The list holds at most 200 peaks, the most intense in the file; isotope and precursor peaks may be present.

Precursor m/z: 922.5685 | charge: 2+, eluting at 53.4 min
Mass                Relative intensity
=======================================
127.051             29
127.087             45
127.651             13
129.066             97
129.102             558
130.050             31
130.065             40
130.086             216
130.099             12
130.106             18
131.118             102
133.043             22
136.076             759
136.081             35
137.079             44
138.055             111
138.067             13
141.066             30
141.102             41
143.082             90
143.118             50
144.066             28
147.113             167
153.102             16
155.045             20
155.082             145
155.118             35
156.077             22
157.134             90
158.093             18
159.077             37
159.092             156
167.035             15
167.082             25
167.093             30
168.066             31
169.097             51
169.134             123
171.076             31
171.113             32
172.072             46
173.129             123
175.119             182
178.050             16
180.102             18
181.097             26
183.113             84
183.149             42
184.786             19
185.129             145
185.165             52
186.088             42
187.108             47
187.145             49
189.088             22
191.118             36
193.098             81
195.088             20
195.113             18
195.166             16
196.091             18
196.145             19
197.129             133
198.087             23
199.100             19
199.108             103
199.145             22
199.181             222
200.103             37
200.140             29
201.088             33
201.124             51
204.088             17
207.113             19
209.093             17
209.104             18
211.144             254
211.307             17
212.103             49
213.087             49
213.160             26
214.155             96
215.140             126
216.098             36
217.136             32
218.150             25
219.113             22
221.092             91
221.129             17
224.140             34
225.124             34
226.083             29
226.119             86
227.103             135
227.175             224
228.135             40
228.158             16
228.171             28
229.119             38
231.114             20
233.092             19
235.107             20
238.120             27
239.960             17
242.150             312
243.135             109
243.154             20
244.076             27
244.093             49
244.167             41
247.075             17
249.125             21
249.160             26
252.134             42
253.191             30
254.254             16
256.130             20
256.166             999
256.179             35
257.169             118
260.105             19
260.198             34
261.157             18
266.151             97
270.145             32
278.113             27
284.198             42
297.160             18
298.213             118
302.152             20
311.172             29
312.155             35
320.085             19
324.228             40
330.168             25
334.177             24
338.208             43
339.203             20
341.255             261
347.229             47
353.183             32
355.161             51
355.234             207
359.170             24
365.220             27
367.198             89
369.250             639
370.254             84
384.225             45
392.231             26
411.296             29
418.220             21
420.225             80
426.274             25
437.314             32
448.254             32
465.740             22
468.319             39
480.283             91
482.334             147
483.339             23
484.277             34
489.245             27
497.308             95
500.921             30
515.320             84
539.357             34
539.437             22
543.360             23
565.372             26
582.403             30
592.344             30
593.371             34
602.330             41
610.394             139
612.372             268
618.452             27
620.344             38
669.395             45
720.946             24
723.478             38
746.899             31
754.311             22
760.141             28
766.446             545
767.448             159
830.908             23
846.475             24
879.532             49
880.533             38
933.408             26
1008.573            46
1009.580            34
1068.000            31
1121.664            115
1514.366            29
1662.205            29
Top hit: AAIIIQIIELPGPPASIK
Confidence in the match: very high
Modified residues: none
Calculated mass: 1843.1183 Da
Matched intensity: 43%
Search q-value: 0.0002
Precursor neutral mass: 1843.122 Da
Ions assigned:
m/z 147.113: y1
m/z 260.198: y2
m/z 347.229: y3
m/z 515.320: y5
m/z 612.372: y6
m/z 669.395: y7
m/z 766.446: y8
m/z 879.532: y9
m/z 1008.573: y10
m/z 1121.664: y11
m/z 143.082: b2
m/z 256.166: b3
m/z 369.250: b4
m/z 482.334: b5
m/z 610.394: b6
m/z 723.478: b7
m/z 129.102: y1-H2O
m/z 130.086: y1-NH3
m/z 497.308: y5-H2O
m/z 593.371: b6-NH3
m/z 228.171: a3
m/z 341.255: a4
m/z 582.403: a6
m/z 238.120: internal-PAS-H2O
m/z 252.134: internal-PGP
m/z 256.130: internal-PAS
m/z 266.151: internal-PPA
m/z 298.213: internal-AII
m/z 353.183: internal-PPAS
m/z 355.234: internal-IIQ
m/z 365.220: internal-LPGP
m/z 411.296: internal-AIII
m/z 420.225: internal-PGPPA
m/z 468.319: internal-IIIQ
m/z 484.277: internal-QIIE
m/z 257.169: b3 M+1
m/z 370.254: b4 M+1
m/z 483.339: b5 M+1
m/z 767.448: y8 M+1
m/z 880.533: y9 M+1
m/z 1009.580: y10 M+1

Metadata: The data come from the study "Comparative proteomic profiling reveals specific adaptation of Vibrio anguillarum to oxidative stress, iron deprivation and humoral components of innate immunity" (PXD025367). Sample conditions: organism: Vibrio anguillarum. Cleavage enzyme: trypsin. Instrument used: Q Exactive. Fragmentation used: HCD.